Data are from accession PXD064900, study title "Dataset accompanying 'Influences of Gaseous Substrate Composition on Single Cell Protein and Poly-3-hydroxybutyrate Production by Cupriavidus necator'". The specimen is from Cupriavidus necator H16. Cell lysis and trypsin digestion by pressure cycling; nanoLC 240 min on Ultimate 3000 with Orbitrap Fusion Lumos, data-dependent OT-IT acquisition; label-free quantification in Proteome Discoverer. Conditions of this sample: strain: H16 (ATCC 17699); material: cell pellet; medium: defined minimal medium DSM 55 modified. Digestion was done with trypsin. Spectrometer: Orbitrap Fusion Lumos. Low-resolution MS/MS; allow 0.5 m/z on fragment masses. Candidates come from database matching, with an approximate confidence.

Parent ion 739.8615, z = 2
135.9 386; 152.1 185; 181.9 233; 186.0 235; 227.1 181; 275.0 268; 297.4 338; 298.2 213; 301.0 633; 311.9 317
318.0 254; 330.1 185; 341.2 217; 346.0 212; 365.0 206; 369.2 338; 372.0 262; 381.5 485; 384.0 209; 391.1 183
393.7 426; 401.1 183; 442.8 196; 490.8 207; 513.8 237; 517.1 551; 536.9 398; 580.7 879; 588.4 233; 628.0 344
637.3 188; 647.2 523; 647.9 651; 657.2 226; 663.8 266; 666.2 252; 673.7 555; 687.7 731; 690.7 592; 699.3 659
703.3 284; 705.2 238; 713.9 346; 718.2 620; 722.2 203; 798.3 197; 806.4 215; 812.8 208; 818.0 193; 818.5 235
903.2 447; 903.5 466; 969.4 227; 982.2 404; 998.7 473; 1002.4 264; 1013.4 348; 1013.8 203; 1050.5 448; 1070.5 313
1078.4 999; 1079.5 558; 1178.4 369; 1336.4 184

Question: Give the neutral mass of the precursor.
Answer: In daltons, 1477.708, from (m/z − 1.00728) × 2.

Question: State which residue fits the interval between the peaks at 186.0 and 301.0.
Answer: Here the gap is 115.0, a match for aspartate (D) with its residue mass of 115.0.

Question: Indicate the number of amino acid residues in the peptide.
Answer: Number of residues: 13.

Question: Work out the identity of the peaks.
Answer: b2 = 186.0 | y2 = 275.0 | b3 = 301.0 | a4 = 401.1 | y4 = 517.1 | y11++ = 647.2 | y6 = 703.3 | y7-H2O = 798.3 | y8 = 903.5 | y9 = 1050.5 | y10 = 1178.4

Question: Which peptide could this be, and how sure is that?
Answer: NADQM(ox)SLADIEKK (prob. 0.99)